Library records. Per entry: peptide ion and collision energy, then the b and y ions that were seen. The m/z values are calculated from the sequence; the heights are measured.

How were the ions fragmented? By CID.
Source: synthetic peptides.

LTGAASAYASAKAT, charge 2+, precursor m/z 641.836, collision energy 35
[191.103,27] <y2>
[215.139,40] <b2>
[272.160,9] <b3>
[319.198,96] <y3>
[343.198,68] <b4>
[356.187,1] <y7²⁺>
[390.235,69] <y4>
[391.706,1] <y8²⁺>
[414.235,100] <b5>
[435.222,3] <y9²⁺>
[470.740,4] <y10²⁺>
[477.267,191] <y5>
[501.267,33] <b6>
[506.259,6] <y11²⁺>
[534.770,21] <y12²⁺>
[546.788,253] <b12²⁺>
[548.304,233] <y6>
[572.304,132] <b7>
[582.306,999] <b13²⁺>
[585.293,27] <y13²⁺>
[711.367,267] <y7>
[735.367,138] <b8>
[782.404,131] <y8>
[806.404,124] <b9>
[869.436,307] <y9>
[893.436,51] <b10>
[940.473,189] <y10>
[964.473,195] <b11>
[1011.511,24] <y11>
[1068.532,240] <y12>
[1092.568,255] <b12>
[1163.605,70] <b13>
[1169.580,10] <y13>

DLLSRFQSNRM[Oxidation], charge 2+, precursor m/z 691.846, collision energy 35
[229.118,28] <b2>
[293.171,3] <b5²⁺>
[322.154,9] <y2>
[326.148,4] <y5²⁺>
[342.202,28] <b3>
[366.706,7] <b6²⁺>
[429.234,14] <b4>
[436.197,14] <y3>
[474.251,5] <b8²⁺>
[477.732,7] <y7²⁺>
[521.248,24] <y8²⁺>
[523.229,40] <y4>
[531.272,16] <b9²⁺>
[585.336,73] <b5>
[609.323,215] <b10²⁺>
[634.332,999] <y10²⁺>
[651.288,350] <y5>
[732.404,28] <b6>
[798.356,65] <y6>
[860.462,103] <b7>
[947.495,37] <b8>
[954.457,27] <y7>
[1041.489,5] <y8>
[1061.537,37] <b9>
[1154.573,1] <y9>
[1217.639,11] <b10>

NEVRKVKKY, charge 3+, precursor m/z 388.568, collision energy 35
[155.592,3] <y2²⁺>
[182.081,92] <y1>
[244.093,136] <b2>
[250.135,9] <b4²⁺>
[269.173,44] <y4²⁺>
[310.176,515] <y2>
[343.161,41] <b3>
[363.716,29] <b6²⁺>
[411.271,34] <y6²⁺>
[427.764,82] <b7²⁺>
[460.806,999] <y7²⁺>
[491.811,755] <b8²⁺>
[499.262,7] <b4>
[525.327,320] <y8²⁺>
[537.340,41] <y4>
[627.357,12] <b5>
[665.434,3] <y5>
[726.426,11] <b6>
[854.521,2] <b7>